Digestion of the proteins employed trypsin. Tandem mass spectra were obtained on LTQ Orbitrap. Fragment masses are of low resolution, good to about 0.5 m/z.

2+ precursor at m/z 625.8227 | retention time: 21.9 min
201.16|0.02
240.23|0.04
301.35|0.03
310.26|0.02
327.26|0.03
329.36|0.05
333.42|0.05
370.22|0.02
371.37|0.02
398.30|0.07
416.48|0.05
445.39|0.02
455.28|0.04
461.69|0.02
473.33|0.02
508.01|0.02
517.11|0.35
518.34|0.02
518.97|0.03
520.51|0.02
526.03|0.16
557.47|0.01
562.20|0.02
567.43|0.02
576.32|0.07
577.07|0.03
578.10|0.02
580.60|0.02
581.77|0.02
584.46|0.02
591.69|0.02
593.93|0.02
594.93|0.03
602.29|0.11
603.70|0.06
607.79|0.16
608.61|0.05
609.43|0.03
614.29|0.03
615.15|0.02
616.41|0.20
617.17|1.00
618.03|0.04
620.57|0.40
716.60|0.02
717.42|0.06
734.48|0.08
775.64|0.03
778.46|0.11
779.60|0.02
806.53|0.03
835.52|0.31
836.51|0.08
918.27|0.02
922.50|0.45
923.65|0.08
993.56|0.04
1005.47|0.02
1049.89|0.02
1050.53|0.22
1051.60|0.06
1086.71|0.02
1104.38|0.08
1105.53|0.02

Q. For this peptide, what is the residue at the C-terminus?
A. Lysine [K].

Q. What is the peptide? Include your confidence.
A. VTGASGFNPSSVK
Reliability: very high, 99%
Alternative assignments: -

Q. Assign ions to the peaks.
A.
333.42  y3+
778.46  y7+
835.52  y8+
922.50  y9+
993.56  y10+
1050.53  y11+
526.03  y11++
329.36  b4+
416.48  b5+
473.33  b6+
620.57  b7+
734.48  b8+
240.23  b3-H2O+
398.30  b5-H2O+
455.28  b6-H2O+
602.29  b7-H2O+
717.42  b8-NH3+
1086.71  b12-H2O+
301.35  a4+
517.11  y5+ or y11-H2O++
617.17  precursor-H2O++
779.60  y7+ 13C
836.51  y8+ 13C
923.65  y9+ 13C
1051.60  y11+ 13C